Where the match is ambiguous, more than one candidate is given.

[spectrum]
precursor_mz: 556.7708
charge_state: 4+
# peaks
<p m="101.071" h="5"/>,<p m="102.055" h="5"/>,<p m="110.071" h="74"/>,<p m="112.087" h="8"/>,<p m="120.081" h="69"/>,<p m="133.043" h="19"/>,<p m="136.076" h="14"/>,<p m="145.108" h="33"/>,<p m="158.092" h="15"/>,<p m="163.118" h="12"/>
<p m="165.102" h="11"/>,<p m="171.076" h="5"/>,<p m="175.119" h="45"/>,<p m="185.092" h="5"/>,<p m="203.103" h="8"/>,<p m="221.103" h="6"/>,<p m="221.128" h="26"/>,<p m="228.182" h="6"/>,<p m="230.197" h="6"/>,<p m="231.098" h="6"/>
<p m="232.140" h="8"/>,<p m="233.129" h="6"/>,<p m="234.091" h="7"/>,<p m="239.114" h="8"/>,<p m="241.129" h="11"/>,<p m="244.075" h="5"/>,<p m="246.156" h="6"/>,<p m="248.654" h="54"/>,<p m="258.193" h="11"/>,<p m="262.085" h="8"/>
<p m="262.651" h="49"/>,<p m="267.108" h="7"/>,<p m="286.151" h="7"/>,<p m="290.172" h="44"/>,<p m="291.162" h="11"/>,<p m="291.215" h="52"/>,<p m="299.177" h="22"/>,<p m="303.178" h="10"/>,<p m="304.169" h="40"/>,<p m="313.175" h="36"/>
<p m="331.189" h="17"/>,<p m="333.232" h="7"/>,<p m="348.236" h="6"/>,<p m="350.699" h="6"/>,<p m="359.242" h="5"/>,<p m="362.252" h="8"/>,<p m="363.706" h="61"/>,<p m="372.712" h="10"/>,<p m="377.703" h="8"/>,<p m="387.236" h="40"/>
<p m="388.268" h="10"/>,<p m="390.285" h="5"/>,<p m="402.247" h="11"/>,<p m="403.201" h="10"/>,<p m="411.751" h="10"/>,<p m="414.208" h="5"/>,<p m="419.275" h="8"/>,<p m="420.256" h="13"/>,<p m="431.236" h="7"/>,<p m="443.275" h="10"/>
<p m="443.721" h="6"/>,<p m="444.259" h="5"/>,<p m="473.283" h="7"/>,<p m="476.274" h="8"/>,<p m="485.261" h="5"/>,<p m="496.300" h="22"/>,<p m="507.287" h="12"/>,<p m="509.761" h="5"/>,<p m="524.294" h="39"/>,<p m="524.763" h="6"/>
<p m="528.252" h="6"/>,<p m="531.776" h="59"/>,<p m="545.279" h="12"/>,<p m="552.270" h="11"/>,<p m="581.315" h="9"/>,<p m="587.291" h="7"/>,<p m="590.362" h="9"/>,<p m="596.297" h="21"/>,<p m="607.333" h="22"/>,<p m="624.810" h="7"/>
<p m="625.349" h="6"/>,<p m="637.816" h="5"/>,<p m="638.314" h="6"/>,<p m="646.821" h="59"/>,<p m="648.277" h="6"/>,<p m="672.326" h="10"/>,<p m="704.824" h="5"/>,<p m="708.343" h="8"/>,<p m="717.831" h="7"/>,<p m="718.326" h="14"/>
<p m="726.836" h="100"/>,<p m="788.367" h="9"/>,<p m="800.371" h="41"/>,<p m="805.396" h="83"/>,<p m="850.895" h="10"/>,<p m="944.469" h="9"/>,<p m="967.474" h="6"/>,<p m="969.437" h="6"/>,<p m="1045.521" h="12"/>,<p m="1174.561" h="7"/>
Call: (itraq4)-LEHTFC(cam)TETRPYNQGAR
ID confidence: very high
Mods: an iTRAQ 4-plex tag on the N-terminus and carbamidomethylation on C6
Calculated mass: 2223.0613 Da
Error: -3.2 ppm
Share of listed intensity explained: 67%
Bonds covered: 15 of 16
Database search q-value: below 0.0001
Protein: Methylthioribose-1-phosphate isomerase (Mri1, Q9CQT1)
Residues: 194-210
Precursor neutral mass: 2223.054 Da
Residues whose order the peaks leave open: T9-R10
Ion assignments: 175.119 y1; 246.156 y2; 303.178 y3; 431.236 y4; 545.279 y5; 708.343 y6; 805.396 y7; 403.201 y7++; 531.776 y9++; 596.297 y10++; 646.821 y11++; 726.836 y12++; 800.371 y13++; 850.895 y14++; 258.193 b1; 387.236 b2; 524.294 b3; 262.651 b3++; 625.349 b4; 313.175 b4++; 158.092 y1-NH3; 286.151 y3-NH3; 414.208 y4-NH3; 528.252 y5-NH3; 788.367 y7-NH3; 944.469 y8-NH3; 1045.521 y9-NH3; 1174.561 y10-NH3; 587.291 y10-H2O++; 637.816 y11-H2O++; 638.314 y11-NH3++; 717.831 y12-H2O++; 718.326 y12-NH3++; 607.333 b4-H2O; 304.169 b4-H2O++; 377.703 b5-H2O++; 230.197 a1; 359.242 a2; 496.300 a3; 552.270 parent-H2O++++; 203.103 int TE-CO; 221.103 int HT-H2O; 231.098 int TE; 234.091 int C(cam)T-CO; 239.114 int HT; 244.075 int C(cam)T-H2O; 262.085 int C(cam)T; 267.108 int EH; 101.071 immonium Q; 102.055 immonium E; 110.071 immonium H; 112.087 immonium R-NH3; 120.081 immonium F; 133.043 immonium C(cam); 136.076 immonium Y; 145.108 intact tag

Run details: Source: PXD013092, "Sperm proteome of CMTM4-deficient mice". The sample is from Mus musculus. Sample conditions: material: sperm; itraq mix: Cmtm4 knockout and wild type. The protein sample was treated with trypsin for digestion. The instrument used was Q Exactive.